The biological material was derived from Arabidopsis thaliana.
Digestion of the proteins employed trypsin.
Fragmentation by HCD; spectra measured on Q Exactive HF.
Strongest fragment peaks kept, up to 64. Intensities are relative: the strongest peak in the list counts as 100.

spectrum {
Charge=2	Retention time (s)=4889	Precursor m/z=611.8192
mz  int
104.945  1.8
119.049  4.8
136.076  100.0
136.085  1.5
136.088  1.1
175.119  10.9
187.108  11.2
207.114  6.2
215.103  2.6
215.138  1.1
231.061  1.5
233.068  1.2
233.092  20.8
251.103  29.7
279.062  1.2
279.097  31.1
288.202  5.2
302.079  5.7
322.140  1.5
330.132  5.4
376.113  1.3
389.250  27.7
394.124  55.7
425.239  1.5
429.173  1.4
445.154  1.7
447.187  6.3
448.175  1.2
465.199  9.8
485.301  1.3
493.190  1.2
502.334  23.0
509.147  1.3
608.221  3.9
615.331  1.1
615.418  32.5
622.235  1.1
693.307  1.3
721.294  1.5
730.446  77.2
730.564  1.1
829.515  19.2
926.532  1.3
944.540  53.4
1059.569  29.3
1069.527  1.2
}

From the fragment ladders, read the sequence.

Precursor m/z 611.8192 at 2+ works out to 1221.624 Da neutral mass.

y series, C-terminal end first, starting from the mass of water plus a proton (19.018):
y1 175.119: +156.101 = R
y2 288.202: +113.083 = L/I
y3 389.250: +101.048 = T
y4 502.334: +113.084 = L/I
y5 615.418: +113.084 = L/I
y6 730.446: +115.028 = D
y7 829.515: +99.069 = V
y8 944.540: +115.025 = D
y9 1059.569: +115.029 = D
Going from the last y ion to the whole peptide (MH+): 163.06 = Y

The b ions, taken from the N-terminus, build up from a proton (1.007):
b2 279.097: +278.090 = possibly D + Y, or F + M, or M + M(+15.99) (order not shown)
b3 394.124: +115.027 = D
b4 493.190: +99.066 = V
b5 608.221: +115.031 = D

This spectrum was matched to YDDVDLITIR, which has a computed mass of 1221.624 Da. Telling L from I takes more than these masses.

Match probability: 0.99
Marked peaks: immonium Y = 136.08 | y1 = 175.12 | int DV-CO = 187.11 | int DV = 215.10 | int IT = 215.14 | int DD = 231.06 | a2 = 251.10 | b2 = 279.10 | y2 = 288.20 | int DDV = 330.13 | b3-H2O = 376.11 | y3 = 389.25 | b3 = 394.12 | int DDVD = 445.15 | a4 = 465.20 | b4 = 493.19 | y4 = 502.33 | b5 = 608.22 | y5 = 615.42 | y6 = 730.45 | y7 = 829.52 | y8-H2O = 926.53 | y8 = 944.54 | y9 = 1059.57